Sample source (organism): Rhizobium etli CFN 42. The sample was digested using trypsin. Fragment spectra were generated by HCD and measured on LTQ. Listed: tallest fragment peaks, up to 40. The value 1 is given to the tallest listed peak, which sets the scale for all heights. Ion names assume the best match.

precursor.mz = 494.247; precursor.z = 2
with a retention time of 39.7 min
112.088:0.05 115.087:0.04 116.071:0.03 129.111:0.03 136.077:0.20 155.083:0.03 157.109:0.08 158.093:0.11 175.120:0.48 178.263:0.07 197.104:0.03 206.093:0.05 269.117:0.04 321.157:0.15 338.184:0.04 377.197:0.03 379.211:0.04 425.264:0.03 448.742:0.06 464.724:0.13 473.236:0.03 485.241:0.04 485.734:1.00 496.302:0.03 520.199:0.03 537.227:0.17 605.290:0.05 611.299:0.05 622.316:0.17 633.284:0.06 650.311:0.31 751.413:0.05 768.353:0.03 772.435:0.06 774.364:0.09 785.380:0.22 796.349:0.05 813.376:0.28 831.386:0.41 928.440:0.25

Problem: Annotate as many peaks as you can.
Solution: 175.120 (y1), 338.184 (y2), 611.299 (y4), 774.364 (y5), 831.386 (y6), 377.197 (b3), 537.227 (b4), 269.117 (b4^2), 650.311 (b5), 813.376 (b6), 157.109 (y1-H2O), 158.093 (y1-NH3), 321.157 (y2-NH3), 197.104 (b2-NH3), 520.199 (b4-NH3), 633.284 (b5-NH3), 796.349 (b6-NH3), 622.316 (a5), 785.380 (a6), 485.241 (precursor-H2O^2), 485.734 (precursor-NH3^2), 112.088 (Imm-R-NH3), 136.077 (Imm-Y)

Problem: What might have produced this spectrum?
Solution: RGYC[+57.0215]IYR
Match confidence: 0.99